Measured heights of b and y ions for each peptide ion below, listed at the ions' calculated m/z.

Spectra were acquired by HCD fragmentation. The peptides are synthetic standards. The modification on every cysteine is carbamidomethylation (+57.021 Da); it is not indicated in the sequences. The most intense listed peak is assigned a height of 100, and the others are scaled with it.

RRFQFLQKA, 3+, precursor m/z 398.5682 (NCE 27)
218.150 = 8 <y2>
294.672 = 4 <b4(2+)>
346.208 = 1 <y3>
367.713 = 2 <y6(2+)>
368.206 = 18 <b5(2+)>
424.748 = 61 <b6(2+)>
459.293 = 1 <y4>
460.278 = 2 <b3>
488.777 = 100 <b7(2+)>
552.825 = 16 <b8(2+)>
848.489 = 3 <b6>

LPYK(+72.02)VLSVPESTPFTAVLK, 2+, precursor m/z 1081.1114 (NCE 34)
147.113 = 9 <y1>
211.144 = 20 <b2>
260.197 = 14 <y2>
359.265 = 9 <y3>
374.207 = 19 <b3>
430.302 = 9 <y4>
531.350 = 13 <y5>
574.324 = 70 <b4>
643.356 = 5 <b11(2+)>
673.392 = 67 <b5>
678.419 = 2 <y6>
742.406 = 11 <b13(2+)>
775.471 = 53 <y7>
786.476 = 11 <b6>
873.508 = 4 <b7>
876.519 = 8 <y8>
963.551 = 8 <y9>
972.576 = 11 <b8>
1189.646 = 100 <y11>
1288.715 = 12 <y12>
1375.747 = 20 <y13>
1488.831 = 20 <y14>
1587.899 = 8 <y15>

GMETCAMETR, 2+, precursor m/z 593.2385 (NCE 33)
175.119 = 100 <y1>
189.069 = 11 <b2>
276.167 = 13 <y2>
405.209 = 10 <y3>
536.250 = 9 <y4>
579.190 = 5 <b5>
607.287 = 14 <y5>
650.227 = 4 <b6>
767.317 = 9 <y6>
868.365 = 10 <y7>
997.408 = 5 <y8>

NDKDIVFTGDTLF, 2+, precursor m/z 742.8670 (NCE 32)
166.086 = 53 <y1>
230.077 = 11 <b2>
279.170 = 49 <y2>
358.172 = 11 <b3>
467.237 = 15 <b8(2+)>
473.199 = 66 <b4>
586.283 = 70 <b5>
603.786 = 28 <b11(2+)>
653.314 = 5 <y6>
685.352 = 100 <b6>
800.383 = 8 <y7>
832.420 = 63 <b7>
933.468 = 36 <b8>
990.489 = 8 <b9>
1105.516 = 29 <b10>
1206.564 = 29 <b11>

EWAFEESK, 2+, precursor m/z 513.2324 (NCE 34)
147.113 = 39 <y1>
234.145 = 49 <y2>
316.129 = 3 <b2>
320.153 = 4 <y5(2+)>
363.187 = 23 <y3>
492.230 = 56 <y4>
639.298 = 67 <y5>
710.336 = 100 <y6>
896.415 = 3 <y7>

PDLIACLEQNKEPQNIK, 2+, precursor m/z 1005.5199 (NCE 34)
147.113 = 4 <y1>
213.087 = 63 <b2>
260.197 = 6 <y2>
326.171 = 100 <b3>
374.240 = 11 <y3>
439.255 = 17 <b4>
510.292 = 11 <b5>
599.351 = 70 <y5>
670.323 = 8 <b6>
728.394 = 10 <y6>
750.877 = 4 <y12(2+)>
783.407 = 5 <b7>
786.396 = 4 <y13(2+)>
842.938 = 4 <y14(2+)>
856.489 = 8 <y7>
912.450 = 4 <b8>
970.532 = 9 <y8>
1098.590 = 5 <y9>
1227.633 = 12 <y10>
1340.717 = 9 <y11>
1411.689 = 9 <b12>
1500.748 = 14 <y12>
1571.785 = 24 <y13>
1684.869 = 4 <y14>